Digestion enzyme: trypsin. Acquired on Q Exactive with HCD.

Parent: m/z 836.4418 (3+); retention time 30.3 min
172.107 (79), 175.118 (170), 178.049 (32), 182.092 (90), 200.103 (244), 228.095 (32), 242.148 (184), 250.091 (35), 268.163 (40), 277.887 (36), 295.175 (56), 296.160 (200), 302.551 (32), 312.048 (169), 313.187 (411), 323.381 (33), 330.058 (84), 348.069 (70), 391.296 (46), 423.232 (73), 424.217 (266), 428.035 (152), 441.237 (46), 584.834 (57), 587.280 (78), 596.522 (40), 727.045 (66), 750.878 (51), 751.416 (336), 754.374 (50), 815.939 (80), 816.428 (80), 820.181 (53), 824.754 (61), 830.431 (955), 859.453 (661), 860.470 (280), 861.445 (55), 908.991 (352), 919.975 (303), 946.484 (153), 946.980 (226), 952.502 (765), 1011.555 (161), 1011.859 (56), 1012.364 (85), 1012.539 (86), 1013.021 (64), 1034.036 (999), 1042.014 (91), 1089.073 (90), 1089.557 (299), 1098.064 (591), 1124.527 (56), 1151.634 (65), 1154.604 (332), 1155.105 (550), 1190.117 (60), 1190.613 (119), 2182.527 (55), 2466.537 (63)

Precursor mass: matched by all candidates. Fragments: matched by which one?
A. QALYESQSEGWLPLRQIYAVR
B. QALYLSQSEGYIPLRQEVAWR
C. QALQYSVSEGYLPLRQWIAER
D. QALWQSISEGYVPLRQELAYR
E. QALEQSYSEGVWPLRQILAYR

C, which is QALQYSVSEGYLPLRQWIAER. Match counts for b and y ions: 6 for A, 7 for B, 13 for C, 6 for D and 6 for E.

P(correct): 99%
Fragment ions:
a2: 172.107
y1: 175.118
b2-H2O: 182.092
b2: 200.103
LQ internal: 242.148
b3-H2O: 295.175
b3-NH3: 296.160
b3: 313.187
b4-H2O: 423.232
b4-NH3: 424.217
y9²⁺: 584.834
b5-NH3: 587.280
y12²⁺: 751.416
y13²⁺: 815.939
prec-H2O³⁺: 830.431
y14²⁺: 859.453
y15²⁺: 908.991
y16²⁺: 952.502
y17²⁺: 1034.036
y18-NH3²⁺: 1089.557
y18²⁺: 1098.064
y9-NH3: 1151.634
y19²⁺: 1154.604
y19²⁺ 13C: 1155.105
y20²⁺: 1190.117
y20²⁺ 13C: 1190.613